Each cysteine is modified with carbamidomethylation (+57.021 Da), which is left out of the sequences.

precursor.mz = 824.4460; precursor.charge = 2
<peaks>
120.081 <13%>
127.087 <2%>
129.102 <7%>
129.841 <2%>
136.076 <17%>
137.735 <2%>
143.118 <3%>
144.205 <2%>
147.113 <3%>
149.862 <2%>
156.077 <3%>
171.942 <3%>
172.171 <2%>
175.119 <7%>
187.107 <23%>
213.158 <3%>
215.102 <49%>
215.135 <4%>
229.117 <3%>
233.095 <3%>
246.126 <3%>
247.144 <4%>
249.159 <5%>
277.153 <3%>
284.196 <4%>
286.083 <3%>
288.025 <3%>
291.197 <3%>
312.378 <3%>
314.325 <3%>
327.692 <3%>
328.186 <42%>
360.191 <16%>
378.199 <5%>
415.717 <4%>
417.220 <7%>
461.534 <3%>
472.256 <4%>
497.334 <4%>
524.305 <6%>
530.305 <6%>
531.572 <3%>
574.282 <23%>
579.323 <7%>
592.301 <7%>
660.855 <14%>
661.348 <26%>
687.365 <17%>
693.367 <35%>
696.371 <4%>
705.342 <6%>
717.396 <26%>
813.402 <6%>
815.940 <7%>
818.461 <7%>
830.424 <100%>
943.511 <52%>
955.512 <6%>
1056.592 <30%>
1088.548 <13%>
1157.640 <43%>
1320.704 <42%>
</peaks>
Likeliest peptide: DVIYTLIHYINQR (confidence 0.99)
Modified residues: none | Elemental formula: C76H118N20O21 | Monoisotopic mass: 1646.8780 Da | Precursor mass error: -0.4 ppm | Source protein: Serine-protein kinase ATM (ATM, Q13315) | Protein positions: 1467-1479 | Organism: Homo sapiens | Observed mass: 1646.877 Da
Ion assignments: 136.076: immonium Y, 175.119: y1, 187.107: a2, 213.158: internal VI, 215.102: b2, 249.159: internal IY-CO, 277.153: internal IY, 328.186: b3, 360.191: internal IYT-H2O, 378.199: internal IYT, 415.717: y6++, 417.220: y3, 472.256: y7++, 530.305: y4, 574.282: b5-H2O, 579.323: y9++, 592.301: b5, 660.855: y10++, 687.365: b6-H2O, 693.367: y5, 717.396: y11++, 813.402: y6-NH3, 818.461: b7, 830.424: y6, 943.511: y7, 1056.592: y8, 1157.640: y9, 1320.704: y10

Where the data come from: organism=Homo sapiens. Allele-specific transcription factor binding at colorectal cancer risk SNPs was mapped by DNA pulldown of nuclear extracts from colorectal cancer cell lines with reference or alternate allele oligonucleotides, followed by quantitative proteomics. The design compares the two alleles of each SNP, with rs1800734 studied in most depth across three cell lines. Recorded for this sample: strain: LoVo. The digestion used trypsin. Fragmented by HCD.